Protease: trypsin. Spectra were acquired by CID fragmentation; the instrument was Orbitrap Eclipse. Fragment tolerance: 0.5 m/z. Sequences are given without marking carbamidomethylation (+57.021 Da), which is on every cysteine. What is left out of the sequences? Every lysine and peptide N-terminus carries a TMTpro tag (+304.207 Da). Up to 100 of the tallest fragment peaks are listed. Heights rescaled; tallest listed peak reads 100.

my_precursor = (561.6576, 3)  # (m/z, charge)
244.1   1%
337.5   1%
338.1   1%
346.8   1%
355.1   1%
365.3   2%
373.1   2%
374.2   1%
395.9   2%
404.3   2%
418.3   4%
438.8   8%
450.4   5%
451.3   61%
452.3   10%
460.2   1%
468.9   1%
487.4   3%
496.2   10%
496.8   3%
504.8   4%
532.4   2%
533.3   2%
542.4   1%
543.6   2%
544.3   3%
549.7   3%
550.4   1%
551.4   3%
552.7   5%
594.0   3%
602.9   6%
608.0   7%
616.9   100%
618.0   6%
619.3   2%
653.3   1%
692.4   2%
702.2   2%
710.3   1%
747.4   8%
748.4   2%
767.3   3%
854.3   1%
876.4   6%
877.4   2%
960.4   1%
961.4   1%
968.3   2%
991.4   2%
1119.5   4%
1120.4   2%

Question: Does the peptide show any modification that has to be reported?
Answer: No.

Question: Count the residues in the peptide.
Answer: 10 amino acid residues.

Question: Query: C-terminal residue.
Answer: Residue: lysine (K).

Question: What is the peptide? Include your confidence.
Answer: LGGSQEDQIK, probability 99%

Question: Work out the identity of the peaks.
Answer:
418.3,b_1
438.8,b_6²⁺
451.3,y_1
452.3,y_1 iso1
487.4,b_7-H2O²⁺
496.2,b_7²⁺
551.4,b_8-H2O²⁺
608.0,b_9-H2O²⁺
616.9,b_9²⁺
619.3,b_4
747.4,b_5
748.4,b_5 iso1
876.4,b_6
877.4,b_6 iso1
991.4,b_7
1119.5,b_8
1120.4,b_8 iso1

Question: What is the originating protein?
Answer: Transaldolase (TALDO1, P37837), residues 72 to 81.

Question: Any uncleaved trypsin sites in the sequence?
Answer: No, none.